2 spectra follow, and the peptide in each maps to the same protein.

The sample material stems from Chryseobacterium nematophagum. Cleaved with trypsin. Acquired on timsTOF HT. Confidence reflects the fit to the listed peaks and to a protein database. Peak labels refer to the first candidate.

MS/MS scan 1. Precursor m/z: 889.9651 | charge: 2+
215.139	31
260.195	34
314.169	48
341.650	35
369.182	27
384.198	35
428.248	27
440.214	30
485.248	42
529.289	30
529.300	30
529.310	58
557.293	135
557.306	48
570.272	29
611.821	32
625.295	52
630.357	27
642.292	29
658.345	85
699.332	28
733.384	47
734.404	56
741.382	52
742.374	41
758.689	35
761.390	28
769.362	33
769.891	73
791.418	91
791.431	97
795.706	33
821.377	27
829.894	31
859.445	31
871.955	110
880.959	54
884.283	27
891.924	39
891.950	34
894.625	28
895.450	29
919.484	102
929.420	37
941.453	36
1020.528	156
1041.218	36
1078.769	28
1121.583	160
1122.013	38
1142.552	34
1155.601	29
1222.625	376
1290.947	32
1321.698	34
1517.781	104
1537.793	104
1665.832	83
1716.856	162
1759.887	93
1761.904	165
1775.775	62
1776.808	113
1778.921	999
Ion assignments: 260.195 (y2 +IK), 734.404 (y8), 791.431 (y9 +G), 919.484 (y10 +Q), 1020.528 (y11 +T), 1121.583 (y12 +T), 1222.625 (y13 +T), 611.821 (y13 2+), 1321.698 (y14 +V), 733.384 (y16 2+ +SG), 1665.832 (y18 +EA), 314.169 (b3 +LEA), 557.293 (b6 +SGV), 658.345 (b7 +T), 440.214 (b5-H2O), 741.382 (b8-H2O), 215.139 (a2), 529.300 (a6), 880.959 (prec-H2O 2+), 1778.921 (prec)
Peptide: LEASGVTTTQGGTGSTAIK
Probability correct: 99%

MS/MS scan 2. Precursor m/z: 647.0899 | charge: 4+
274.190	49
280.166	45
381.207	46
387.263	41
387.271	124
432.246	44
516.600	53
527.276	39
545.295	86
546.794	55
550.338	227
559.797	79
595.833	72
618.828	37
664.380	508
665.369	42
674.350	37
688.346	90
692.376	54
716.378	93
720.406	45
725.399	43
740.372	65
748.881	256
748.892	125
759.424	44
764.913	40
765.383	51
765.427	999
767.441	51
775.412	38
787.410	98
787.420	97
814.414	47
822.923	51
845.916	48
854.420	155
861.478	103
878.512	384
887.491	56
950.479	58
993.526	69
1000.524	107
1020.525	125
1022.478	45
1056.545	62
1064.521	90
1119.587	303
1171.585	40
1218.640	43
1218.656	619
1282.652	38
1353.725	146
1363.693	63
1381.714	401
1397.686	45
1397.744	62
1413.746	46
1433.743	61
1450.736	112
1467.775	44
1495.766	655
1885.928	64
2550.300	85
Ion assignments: 274.190 (y2 +VR), 387.271 (y3 +I), 550.338 (y4 +Y), 664.380 (y5 +N), 765.427 (y6 +T), 878.512 (y7 +I), 993.526 (y8 +D), 432.246 (b4), 1020.525 (b9), 1119.587 (b10 +V), 1218.656 (b11 +V), 1381.714 (b12 +Y), 1495.766 (b13 +N), 854.420 (b15 2+ +PD), 861.478 (y7-NH3), 1363.693 (b12-H2O), 845.916 (b15-NH3 2+), 1353.725 (a12), 1467.775 (a13), 688.346 (internal PSRTM[Oxidation]V)
Peptide: TTTKPSRTM[Oxidation]VVYNPDITNYIVR
Probability correct: 99%

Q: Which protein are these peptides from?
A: T9SS C-terminal target domain-containing protein (D1632_04700, A0A3M7LCL1).

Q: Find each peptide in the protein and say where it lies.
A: LEASGVTTTQGGTGSTAIK (322-340), TTTKPSRTMVVYNPDITNYIVR (570-591).

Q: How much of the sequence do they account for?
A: 41 of the 653 residues, or 6%.